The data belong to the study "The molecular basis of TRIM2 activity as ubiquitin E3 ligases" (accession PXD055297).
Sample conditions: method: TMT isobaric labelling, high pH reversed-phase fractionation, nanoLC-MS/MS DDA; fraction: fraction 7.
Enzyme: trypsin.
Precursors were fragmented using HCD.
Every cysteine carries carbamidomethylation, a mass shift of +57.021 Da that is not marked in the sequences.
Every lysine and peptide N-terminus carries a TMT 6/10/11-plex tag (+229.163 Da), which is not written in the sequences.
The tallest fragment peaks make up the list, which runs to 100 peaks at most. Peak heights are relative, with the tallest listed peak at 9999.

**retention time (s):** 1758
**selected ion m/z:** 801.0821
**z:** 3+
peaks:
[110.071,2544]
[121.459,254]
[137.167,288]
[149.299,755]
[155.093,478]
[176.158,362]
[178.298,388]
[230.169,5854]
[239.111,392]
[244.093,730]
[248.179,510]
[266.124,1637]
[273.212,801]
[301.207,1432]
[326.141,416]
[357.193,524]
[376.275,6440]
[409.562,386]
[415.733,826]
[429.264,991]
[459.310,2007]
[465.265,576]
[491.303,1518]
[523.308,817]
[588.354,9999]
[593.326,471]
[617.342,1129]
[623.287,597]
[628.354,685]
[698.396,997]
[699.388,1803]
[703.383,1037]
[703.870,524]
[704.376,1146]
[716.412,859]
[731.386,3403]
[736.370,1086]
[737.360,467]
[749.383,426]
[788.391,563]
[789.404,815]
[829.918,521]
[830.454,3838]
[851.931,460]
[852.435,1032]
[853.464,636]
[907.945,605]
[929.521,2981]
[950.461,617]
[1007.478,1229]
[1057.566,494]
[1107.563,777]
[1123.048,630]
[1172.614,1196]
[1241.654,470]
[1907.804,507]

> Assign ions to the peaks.
376.28 [y(1)], 491.30 [y(2)], 588.35 [y(3)], 716.41 [y(4)], 853.46 [y(5)], 301.21 [b(1)], 429.26 [b(2)], 617.34 [b(4)], 731.39 [b(5)], 830.45 [b(6)], 929.52 [b(7)], 1172.61 [b(9)], 698.40 [y(4)-H2O], 699.39 [y(4)-NH3], 273.21 [a(1)], 239.11 [internal TH], 244.09 [internal QD], 266.12 [internal HQ], 110.07 [imm. H], 230.17 [cleaved tag]

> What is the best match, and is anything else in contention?
AQSTNVVQDSTSTHQPDK [99%]

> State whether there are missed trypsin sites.
None present.